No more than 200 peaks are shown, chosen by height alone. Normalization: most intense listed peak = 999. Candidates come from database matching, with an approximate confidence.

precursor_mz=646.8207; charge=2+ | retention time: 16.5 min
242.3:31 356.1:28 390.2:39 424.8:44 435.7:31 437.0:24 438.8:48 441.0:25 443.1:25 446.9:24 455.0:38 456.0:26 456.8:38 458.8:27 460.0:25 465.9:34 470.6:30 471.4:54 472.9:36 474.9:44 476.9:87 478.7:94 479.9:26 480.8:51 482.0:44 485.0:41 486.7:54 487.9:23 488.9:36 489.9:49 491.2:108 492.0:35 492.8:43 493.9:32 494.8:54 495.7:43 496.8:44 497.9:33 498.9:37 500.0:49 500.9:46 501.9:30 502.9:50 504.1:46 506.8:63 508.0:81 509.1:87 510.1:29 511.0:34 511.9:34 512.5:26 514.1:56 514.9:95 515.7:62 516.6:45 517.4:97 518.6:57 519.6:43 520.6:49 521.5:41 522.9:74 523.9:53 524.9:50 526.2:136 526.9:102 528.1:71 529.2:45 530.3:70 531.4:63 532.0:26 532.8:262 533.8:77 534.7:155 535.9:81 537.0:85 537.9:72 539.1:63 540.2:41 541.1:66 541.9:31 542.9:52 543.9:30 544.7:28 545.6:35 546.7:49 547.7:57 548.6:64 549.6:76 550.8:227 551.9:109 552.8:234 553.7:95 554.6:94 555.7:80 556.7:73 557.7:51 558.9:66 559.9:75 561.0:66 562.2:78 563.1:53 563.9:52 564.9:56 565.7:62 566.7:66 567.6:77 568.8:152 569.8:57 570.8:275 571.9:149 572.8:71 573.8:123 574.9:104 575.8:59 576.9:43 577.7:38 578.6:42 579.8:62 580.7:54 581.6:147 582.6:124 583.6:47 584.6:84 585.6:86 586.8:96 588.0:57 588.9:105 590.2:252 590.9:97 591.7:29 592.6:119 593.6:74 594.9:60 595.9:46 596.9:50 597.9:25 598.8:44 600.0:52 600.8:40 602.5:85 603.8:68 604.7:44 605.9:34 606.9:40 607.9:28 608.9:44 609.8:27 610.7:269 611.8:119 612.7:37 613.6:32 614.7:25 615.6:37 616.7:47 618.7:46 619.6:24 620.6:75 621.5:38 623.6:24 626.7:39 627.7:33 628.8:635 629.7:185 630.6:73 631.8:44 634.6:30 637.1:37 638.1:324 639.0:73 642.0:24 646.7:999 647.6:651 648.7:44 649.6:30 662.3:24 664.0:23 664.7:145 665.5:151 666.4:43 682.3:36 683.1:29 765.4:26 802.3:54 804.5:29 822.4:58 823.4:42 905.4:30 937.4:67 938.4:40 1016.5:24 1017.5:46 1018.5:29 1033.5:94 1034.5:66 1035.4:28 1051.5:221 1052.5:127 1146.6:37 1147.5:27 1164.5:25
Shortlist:
1) IKNDGHHTNEK | confident, 99%
PTMs: none
Molecular formula: C53H85N19O19
Theoretical neutral mass: 1291.6269 Da
Mass error: -0.0 ppm
Intensity explained: 13%
Observed mass: 1291.627 Da
Residues whose order the peaks leave open: I1-K2, G5-H6, H7-K11
Annotation:
b2	242.3
b4	471.4
y5	628.8
y5 isotope	629.7
p-H2O++	638.1
b6	665.5
b6 isotope	666.4
y7	822.4
y8	937.4
y8 isotope	938.4
y9	1051.5
y9 isotope	1052.5

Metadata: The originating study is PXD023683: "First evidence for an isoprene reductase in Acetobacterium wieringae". Proteins were proteolysed with trypsin. Fragment spectra were generated by HCD and measured on Orbitrap Fusion Lumos. Fragments were measured at unit resolution, so match them within 0.5 m/z.